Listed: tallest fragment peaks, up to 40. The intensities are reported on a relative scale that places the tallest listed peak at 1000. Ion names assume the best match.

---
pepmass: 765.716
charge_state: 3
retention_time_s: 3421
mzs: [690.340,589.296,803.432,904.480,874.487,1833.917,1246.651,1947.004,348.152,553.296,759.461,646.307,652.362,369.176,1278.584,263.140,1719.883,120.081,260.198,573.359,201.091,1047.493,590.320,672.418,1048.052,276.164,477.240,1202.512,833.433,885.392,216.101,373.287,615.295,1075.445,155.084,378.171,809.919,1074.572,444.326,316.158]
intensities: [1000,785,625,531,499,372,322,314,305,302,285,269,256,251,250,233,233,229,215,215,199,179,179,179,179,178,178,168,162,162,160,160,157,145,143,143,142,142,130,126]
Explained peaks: {"276.164": "y2 +TR", "589.296": "y5 +PTD", "690.340": "y6 +T", "803.432": "y7 +I", "904.480": "y8 +T", "263.140": "b2 +VY", "477.240": "b4 +VD", "590.320": "b5 +I", "833.433": "b8 +GSV", "1278.584": "b12", "615.295": "y11-H2O++"}
Ranking:
1. VYVDIGSVNTDDLTITPTDTR | near certain, 99%
Mods: none
Chemical formula: C98H159N25O38
Intensity explained: 40%
Backbone bonds with an ion: 10 of 20
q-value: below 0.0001
Neutral mass: 2294.126 Da
Stretches of unproven order: V1-Y2, V3-D4, G6-V8, N9-D12, P17-D19, T20-R21
Apparently also in the isolation window: EAFLNTEDKGDSLDSVEALIK (3+), giving y2 260.198, y5 573.359, y7 759.461, y8 874.487, y12 1246.651, y17 1833.917, y18 1947.004

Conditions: Digestion: trypsin.